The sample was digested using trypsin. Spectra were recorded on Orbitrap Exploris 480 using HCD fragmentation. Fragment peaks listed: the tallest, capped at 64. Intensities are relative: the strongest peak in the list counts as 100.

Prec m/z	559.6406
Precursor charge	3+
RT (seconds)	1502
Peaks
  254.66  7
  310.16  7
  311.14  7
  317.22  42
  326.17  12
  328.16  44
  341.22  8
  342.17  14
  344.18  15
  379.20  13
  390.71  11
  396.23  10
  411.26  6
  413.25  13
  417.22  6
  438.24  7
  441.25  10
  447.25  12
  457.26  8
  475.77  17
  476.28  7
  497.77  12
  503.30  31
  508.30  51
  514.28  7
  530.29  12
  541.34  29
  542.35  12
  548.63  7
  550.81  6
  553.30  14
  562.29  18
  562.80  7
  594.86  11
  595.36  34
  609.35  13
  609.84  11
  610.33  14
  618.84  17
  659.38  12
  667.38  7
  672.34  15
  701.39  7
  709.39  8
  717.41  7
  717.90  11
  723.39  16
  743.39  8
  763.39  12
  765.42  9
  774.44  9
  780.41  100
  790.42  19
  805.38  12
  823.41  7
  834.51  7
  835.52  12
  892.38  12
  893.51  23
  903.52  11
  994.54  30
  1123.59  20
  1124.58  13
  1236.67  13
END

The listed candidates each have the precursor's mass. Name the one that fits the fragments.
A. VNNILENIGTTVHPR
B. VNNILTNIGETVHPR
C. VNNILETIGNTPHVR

Candidate C. Series b and y, matched ions: 11 for A, 9 for B and 16 for C.

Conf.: 0.99
Ion assignments: 508.30 [y4]; 254.66 [y4^2]; 609.35 [y5]; 723.39 [y6]; 780.41 [y7]; 390.71 [y7^2]; 893.51 [y8]; 447.25 [y8^2]; 994.54 [y9]; 497.77 [y9^2]; 1123.59 [y10]; 562.29 [y10^2]; 1236.67 [y11]; 618.84 [y11^2]; 328.16 [b3]; 441.25 [b4]; 763.39 [y7-NH3]; 438.24 [y8-H2O^2]; 553.30 [y10-H2O^2]; 609.84 [y11-H2O^2]; 610.33 [y11-NH3^2]; 311.14 [b3-NH3]; 743.39 [b14-NH3^2]; 413.25 [a4]; 326.17 [internal-LET-H2O]; 341.22 [internal-NIL]; 342.17 [internal-NNI]; 344.18 [internal-LET]; 457.26 [internal-ILET]